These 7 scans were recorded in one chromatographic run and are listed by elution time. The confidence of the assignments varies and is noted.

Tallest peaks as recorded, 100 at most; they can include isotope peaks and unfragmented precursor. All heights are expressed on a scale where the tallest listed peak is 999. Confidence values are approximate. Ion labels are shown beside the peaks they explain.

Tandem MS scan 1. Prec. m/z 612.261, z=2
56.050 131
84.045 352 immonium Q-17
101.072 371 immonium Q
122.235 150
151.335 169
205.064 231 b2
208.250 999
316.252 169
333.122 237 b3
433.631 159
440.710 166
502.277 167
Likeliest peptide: M[Oxidation]GQPGSGSM[Oxidation]PSR (0.60); or anything else (0.40)
Observed mass: 1222.507 Da

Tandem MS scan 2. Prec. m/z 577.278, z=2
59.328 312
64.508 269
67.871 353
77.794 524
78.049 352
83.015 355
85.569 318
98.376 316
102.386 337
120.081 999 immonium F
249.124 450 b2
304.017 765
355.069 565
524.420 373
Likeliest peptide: FTVSGDERDK (0.60); or anything else (0.40)
Observed mass: 1152.541 Da

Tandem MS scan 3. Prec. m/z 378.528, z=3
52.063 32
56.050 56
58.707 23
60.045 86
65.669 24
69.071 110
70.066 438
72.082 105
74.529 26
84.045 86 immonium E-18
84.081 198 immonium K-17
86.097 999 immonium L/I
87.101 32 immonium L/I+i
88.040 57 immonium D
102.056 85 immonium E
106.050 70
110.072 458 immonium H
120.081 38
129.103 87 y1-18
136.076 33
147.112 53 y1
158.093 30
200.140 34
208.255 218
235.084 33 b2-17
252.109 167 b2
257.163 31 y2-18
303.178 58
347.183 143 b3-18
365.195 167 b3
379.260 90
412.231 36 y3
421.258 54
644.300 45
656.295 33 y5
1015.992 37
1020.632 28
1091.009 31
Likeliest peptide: HNLIEDHQK (0.99)
Mods: none
Bond coverage: 5 of 8
Observed mass: 1132.562 Da

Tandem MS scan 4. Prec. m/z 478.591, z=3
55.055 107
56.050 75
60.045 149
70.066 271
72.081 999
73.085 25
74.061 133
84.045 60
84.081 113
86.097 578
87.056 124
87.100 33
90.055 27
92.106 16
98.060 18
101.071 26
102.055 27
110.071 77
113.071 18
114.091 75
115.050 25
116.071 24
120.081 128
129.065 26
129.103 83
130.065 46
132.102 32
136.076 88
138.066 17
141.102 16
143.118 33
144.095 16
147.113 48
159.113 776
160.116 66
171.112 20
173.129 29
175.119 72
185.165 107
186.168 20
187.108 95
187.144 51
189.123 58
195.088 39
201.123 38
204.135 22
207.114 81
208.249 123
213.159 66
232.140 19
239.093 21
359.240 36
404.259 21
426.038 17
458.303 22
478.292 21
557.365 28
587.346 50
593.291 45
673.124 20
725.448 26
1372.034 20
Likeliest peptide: unidentified
Observed mass: 1432.751 Da

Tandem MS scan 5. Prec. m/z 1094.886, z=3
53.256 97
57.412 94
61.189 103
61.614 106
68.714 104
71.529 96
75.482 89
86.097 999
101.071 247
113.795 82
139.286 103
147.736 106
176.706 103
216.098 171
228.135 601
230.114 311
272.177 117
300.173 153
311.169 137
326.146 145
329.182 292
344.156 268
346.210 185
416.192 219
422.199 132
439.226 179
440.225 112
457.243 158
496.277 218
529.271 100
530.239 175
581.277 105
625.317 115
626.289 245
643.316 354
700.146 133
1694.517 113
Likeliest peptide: no confident match
Observed mass: 3281.636 Da

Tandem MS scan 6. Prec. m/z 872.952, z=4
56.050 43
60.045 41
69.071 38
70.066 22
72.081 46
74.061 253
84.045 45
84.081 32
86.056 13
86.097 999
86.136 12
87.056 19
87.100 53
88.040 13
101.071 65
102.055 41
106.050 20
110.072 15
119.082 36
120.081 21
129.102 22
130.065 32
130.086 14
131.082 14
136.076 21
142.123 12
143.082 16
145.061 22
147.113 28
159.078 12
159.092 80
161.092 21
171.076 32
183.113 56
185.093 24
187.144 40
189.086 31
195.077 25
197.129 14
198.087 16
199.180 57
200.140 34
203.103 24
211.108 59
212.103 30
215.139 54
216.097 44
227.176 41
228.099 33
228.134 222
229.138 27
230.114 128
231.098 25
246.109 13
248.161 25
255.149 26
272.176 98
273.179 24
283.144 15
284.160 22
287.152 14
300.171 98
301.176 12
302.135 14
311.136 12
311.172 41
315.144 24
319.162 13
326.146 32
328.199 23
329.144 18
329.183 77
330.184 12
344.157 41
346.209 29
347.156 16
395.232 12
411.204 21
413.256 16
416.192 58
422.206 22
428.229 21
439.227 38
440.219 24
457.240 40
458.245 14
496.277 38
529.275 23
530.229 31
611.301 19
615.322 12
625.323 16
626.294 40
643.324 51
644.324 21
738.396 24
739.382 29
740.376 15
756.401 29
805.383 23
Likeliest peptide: no confident match
Observed mass: 3487.779 Da

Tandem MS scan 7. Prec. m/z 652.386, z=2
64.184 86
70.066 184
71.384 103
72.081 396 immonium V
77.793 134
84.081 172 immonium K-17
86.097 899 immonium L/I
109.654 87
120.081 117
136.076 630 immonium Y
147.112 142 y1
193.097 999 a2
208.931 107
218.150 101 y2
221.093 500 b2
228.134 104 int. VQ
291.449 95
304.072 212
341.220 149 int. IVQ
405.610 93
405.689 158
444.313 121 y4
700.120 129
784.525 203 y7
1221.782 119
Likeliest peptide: GYADIVQLLLAK (0.90)
Mods: none
Bond coverage: 5 of 11
Observed mass: 1302.757 Da

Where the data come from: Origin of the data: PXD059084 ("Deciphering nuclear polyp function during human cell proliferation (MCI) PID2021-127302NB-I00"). The biological source of the sample is Homo sapiens. The study asks how polyphosphate (polyP) controls nuclear speckle assembly in human cells. Proximity labelling adapted from Biotinylation by Antibody Recognition (BAR) was used in a human kidney cell line with a polyP-binding domain (PPBD) probe or an SRRM2 antibody, against controls, to find proteins near polyP and SRRM2. Sample details: material: kidney cell line; extract: streptavidin pull-down of biotinylated proteins. Protein digestion was performed with trypsin. Instrument: Q Exactive HF.